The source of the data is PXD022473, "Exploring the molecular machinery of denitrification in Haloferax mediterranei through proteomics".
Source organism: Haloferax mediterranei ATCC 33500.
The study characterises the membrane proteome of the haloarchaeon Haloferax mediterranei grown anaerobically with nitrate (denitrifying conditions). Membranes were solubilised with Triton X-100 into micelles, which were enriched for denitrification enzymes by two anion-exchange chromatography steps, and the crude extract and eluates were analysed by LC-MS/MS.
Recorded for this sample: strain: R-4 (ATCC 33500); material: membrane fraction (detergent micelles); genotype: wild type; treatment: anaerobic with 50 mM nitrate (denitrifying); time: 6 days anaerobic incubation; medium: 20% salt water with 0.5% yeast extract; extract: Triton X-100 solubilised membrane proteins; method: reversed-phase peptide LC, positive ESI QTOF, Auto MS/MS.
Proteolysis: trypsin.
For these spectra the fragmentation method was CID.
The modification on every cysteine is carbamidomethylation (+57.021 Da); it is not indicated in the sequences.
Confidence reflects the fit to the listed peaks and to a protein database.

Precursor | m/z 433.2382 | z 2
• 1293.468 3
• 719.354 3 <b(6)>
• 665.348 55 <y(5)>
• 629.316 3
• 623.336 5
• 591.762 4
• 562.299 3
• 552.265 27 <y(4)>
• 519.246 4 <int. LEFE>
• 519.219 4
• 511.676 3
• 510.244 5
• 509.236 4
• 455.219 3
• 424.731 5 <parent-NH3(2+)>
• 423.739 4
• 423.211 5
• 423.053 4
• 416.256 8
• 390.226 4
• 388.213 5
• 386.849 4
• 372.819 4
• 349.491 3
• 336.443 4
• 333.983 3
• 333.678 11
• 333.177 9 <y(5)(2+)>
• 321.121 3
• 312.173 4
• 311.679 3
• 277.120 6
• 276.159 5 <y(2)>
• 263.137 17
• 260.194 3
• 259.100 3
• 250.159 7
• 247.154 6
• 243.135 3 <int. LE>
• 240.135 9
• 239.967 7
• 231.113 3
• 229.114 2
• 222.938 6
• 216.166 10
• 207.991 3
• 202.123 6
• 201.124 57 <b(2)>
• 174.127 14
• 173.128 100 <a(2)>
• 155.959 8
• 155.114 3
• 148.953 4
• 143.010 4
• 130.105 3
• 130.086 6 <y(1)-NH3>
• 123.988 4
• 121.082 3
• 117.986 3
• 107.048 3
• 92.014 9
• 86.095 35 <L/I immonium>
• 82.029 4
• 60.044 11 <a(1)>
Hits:
  SLLEFEK | 0.80
  other | 0.20
Neutral mass: 864.462 Da